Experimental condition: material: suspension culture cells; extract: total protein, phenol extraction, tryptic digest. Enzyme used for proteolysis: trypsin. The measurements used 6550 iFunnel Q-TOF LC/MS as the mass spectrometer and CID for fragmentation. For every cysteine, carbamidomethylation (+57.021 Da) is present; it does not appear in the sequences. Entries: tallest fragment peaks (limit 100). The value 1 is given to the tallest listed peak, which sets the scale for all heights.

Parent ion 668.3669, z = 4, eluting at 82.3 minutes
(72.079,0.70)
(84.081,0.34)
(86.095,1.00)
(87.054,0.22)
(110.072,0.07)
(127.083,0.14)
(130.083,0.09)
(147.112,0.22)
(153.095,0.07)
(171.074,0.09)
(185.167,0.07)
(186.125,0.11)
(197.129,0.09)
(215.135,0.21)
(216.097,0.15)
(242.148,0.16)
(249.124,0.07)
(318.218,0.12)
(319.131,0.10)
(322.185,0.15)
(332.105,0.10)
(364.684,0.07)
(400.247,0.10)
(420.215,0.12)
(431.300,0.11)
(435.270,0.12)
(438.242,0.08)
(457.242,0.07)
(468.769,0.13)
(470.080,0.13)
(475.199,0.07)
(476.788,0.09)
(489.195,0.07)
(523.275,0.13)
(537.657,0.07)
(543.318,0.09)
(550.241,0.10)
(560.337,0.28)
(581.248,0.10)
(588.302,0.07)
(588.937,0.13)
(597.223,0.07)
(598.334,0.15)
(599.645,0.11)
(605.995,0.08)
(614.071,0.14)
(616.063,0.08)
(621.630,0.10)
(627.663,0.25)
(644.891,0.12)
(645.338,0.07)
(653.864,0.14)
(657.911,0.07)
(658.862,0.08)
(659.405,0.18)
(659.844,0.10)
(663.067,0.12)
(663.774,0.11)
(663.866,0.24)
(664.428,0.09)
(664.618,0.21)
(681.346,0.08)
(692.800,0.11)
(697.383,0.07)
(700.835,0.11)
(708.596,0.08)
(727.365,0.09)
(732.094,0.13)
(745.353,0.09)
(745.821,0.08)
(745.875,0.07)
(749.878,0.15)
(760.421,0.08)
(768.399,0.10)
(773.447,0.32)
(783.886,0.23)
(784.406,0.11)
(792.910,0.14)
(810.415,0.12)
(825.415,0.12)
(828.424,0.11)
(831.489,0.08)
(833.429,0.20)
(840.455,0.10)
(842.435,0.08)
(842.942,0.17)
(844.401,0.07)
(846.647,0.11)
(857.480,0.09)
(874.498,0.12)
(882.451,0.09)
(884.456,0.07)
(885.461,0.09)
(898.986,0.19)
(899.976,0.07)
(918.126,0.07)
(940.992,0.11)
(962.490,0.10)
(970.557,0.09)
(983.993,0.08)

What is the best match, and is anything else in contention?
- LAHLYEIGEDKDLSVLTNVELK[+43.0058]K (probable)

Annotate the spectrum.
72.079: immonium V | 84.081: immonium K-NH3 | 86.095: immonium L/I | 87.054: immonium N | 110.072: immonium H | 147.112: y1 | 318.218: y2 | 322.185: b3 | 431.300: y3 | 435.270: b4 | 543.318: y4-NH3 | 560.337: y4 | 598.334: b5 | 599.645: b16^3 | 659.405: y5 | 663.866: precursor-H2O^4 | 727.365: b6 | 773.447: y6 | 783.886: b14-H2O^2 | 792.910: b14^2 | 833.429: b15-H2O^2 | 840.455: b7 | 842.435: b15^2 | 857.480: y7-NH3 | 874.498: y7 | 898.986: b16^2 | 940.992: b17-NH3^2 | 970.557: y8-NH3

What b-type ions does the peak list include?
b3, b4, b5, b6, b7, b14, b15 and b16.

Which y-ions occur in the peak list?
y1, y2, y3, y4, y5, y6 and y7.

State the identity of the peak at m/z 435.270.
The peak at m/z 435.270 belongs to b4, i.e. the first 4 residues (LAHL), charge 1+.

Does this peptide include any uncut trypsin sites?
1, located after K11.